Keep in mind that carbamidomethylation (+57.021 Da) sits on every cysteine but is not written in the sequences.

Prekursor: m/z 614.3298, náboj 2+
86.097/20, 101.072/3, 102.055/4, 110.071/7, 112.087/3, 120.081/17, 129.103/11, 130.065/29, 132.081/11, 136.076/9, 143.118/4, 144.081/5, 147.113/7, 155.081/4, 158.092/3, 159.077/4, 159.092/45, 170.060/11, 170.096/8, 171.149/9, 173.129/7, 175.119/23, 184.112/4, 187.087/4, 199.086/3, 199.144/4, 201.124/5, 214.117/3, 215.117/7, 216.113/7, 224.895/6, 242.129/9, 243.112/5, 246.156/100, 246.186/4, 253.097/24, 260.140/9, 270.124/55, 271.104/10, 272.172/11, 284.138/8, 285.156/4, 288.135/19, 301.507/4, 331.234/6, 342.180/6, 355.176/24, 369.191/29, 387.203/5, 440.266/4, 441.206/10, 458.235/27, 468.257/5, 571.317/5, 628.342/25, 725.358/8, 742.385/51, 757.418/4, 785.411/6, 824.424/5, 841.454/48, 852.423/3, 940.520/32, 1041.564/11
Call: WTVVNGLPDAR
P(correct): 99%
Also possible: none found
Calculated mass: 1226.6408 Da; Mass error: +3.5 ppm; Backbone bonds with an ion: 9 of 10; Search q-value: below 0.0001; Organism: Streptomyces peucetius; Precursor neutral mass: 1226.645 Da; Residues the ladder does not order: P8-D9
Interpreted peaks: 86.10 = imm. L/I; 112.09 = imm. R-NH3; 158.09 = y1-NH3; 159.09 = imm. W; 171.15 = int VV-CO; 173.13 = int TV-CO; 175.12 = y1; 199.14 = int VV; 201.12 = int TV; 214.12 = int VN; 246.16 = y2; 260.14 = a2; 270.12 = b2-H2O; 285.16 = int NGL; 288.14 = b2; 369.19 = b3-H2O; 387.20 = b3; 441.21 = y4-NH3; 458.24 = y4; 468.26 = b4-H2O; 571.32 = y5; 628.34 = y6; 725.36 = y7-NH3; 742.39 = y7; 824.42 = y8-NH3; 841.45 = y8; 940.52 = y9; 1041.56 = y10

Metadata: The sample analysed here came from Streptomyces peucetius subsp. caesius. Protease: trypsin. Which instrument and fragmentation? Q Exactive HF and HCD.